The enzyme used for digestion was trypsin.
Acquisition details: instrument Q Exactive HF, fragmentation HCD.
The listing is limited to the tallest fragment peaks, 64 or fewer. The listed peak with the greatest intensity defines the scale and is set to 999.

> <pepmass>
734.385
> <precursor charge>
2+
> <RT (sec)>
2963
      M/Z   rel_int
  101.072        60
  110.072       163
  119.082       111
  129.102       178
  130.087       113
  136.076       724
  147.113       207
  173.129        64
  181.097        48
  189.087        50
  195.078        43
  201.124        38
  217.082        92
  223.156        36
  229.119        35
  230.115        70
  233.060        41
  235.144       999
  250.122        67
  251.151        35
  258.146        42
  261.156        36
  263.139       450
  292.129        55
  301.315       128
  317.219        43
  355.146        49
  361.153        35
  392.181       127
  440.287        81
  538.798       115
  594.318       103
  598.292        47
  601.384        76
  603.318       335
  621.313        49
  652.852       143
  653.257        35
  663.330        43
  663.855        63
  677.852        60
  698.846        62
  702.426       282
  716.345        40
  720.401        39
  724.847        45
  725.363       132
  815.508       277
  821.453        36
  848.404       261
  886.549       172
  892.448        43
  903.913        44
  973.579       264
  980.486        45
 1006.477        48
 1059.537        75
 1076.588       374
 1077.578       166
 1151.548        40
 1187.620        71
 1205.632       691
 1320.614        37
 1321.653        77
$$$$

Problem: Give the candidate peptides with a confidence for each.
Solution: YVECSALTQRGLK 0.99

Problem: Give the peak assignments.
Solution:
- 235.144: a_2
- 136.076: Y immonium
- 1205.632: y_11
- 263.139: b_2
- 1076.588: y_10
- 603.318: y_11++
- 702.426: y_6
- 815.508: y_7
- 973.579: y_9
- 147.113: y_1
- 129.102: y_1-H2O
- 886.549: y_8
- 652.852: y_12++
- 392.181: b_3
- 538.798: y_10++
- 130.087: y_1-NH3
- 594.318: y_11-H2O++
- 1321.653: b_12
- 601.384: y_5
- 1187.620: y_11-H2O
- 230.115: int TQ
- 101.072: Q immonium
- 317.219: y_3
- 233.060: int EC
- 1151.548: b_10
- 201.124: int VE-CO
- 229.119: int VE
- 653.257: b_6

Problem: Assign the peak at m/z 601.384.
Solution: m/z 601.384 is due to y_5, that is, the last 5 residues (QRGLK), charge 1+.

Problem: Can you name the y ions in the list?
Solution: y1, y3, y5, y6, y7, y8, y9, y10, y11 and y12.

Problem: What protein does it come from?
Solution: Isoform 1 of Cell division control protein 42 homolog (Cdc42, P60766-1), residues 154 to 166.

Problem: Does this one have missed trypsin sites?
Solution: The peptide has 1, after R10.